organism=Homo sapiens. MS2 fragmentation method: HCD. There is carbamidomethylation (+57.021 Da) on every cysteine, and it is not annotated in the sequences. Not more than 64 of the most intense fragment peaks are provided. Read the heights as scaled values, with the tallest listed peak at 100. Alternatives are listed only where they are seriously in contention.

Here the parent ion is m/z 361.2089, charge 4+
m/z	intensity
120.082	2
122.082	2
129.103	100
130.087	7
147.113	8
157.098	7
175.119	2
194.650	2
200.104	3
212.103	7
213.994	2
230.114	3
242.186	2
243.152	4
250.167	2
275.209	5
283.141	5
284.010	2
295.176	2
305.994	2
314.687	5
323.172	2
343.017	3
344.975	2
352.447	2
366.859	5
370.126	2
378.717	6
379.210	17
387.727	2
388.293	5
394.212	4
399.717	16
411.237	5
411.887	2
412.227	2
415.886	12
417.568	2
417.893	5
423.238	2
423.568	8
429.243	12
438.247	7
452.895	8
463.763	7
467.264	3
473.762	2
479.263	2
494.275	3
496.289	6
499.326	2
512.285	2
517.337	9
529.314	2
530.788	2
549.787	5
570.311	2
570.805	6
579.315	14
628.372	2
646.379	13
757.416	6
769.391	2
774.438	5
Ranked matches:
- GVKPNATQEELKK (prob. 0.99)
Measured neutral mass: 1440.806 Da
Residues whose order the peaks leave open: G1-V2
Labelled peaks:
a2 129.103
y6-17^2+ 379.210
y10^2+ 579.315
y5 646.379
y11^3+ 429.243
y4 517.337
y1 147.113
y7^2+ 438.247
b2 157.098
int PN 212.103
y1-17 130.087
y10-17^2+ 570.805
y6-17 757.416
y6-18^2+ 378.717
b5 496.289
y5-18^2+ 314.687
int KPNA 411.237
y3 388.293
y2 275.209
int PNA 283.141
y6 774.438
int TQ 230.114
y3^2+ 194.650
y8^2+ 473.762
y4-18^2+ 250.167
y5-18 628.372
int LK 242.186
y4-18 499.326
y10-18^2+ 570.311
b5-17 479.263
y9^2+ 530.788
y6^2+ 387.727